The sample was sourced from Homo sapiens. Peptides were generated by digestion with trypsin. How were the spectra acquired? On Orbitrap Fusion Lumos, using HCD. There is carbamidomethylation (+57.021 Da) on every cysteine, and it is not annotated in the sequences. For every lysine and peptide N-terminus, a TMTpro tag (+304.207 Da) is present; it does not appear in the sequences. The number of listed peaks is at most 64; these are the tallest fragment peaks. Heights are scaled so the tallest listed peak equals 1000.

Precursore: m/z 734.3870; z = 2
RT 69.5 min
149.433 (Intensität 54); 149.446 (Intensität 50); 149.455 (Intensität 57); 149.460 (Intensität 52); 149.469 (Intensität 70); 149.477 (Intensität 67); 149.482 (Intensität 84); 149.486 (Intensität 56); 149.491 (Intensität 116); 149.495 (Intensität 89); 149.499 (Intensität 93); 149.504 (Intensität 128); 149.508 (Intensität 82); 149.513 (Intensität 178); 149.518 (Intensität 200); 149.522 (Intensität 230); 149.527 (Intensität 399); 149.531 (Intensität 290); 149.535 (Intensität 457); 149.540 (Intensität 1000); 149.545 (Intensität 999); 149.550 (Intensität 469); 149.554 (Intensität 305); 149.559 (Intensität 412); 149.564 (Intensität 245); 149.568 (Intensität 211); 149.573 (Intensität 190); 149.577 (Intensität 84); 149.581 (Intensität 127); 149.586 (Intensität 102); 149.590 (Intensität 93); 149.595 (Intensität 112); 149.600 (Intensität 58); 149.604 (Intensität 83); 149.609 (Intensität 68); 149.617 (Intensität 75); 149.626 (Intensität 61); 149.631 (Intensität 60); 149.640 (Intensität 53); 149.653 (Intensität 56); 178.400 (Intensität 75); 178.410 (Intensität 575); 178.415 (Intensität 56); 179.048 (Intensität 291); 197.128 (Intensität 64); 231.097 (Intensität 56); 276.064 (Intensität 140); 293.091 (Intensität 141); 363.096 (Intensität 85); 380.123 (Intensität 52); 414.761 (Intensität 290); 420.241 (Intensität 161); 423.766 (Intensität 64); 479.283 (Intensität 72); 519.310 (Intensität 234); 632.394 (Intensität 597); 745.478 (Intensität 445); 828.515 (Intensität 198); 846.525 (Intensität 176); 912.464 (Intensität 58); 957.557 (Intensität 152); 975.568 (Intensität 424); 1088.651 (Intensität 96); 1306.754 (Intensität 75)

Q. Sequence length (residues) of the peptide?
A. A total of 10 residues.

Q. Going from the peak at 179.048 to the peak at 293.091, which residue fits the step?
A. The peaks are 114.043 apart, matching asparagine (N) with residue mass 114.043.

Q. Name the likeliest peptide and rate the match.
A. DVLLTELSNC
Confidence: confident
Also possible: none

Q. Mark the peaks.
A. 179.048 -> y1 | 276.064 -> y2-NH3 | 293.091 -> y2 | 363.096 -> y3-NH3 | 380.123 -> y3 | 420.241 -> b1 | 519.310 -> b2 | 632.394 -> b3 | 745.478 -> b4 | 828.515 -> b5-H2O | 846.525 -> b5 | 957.557 -> b6-H2O | 975.568 -> b6 | 1088.651 -> b7

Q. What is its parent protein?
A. Tubulin-specific chaperone C (TBCC, Q15814), residues 205 to 214.

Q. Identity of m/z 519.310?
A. The peak at m/z 519.310 is the ion b2, which here means the first 2 residues (DV), charge 1+.

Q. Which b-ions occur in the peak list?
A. b1, b2, b3, b4, b5, b6 and b7.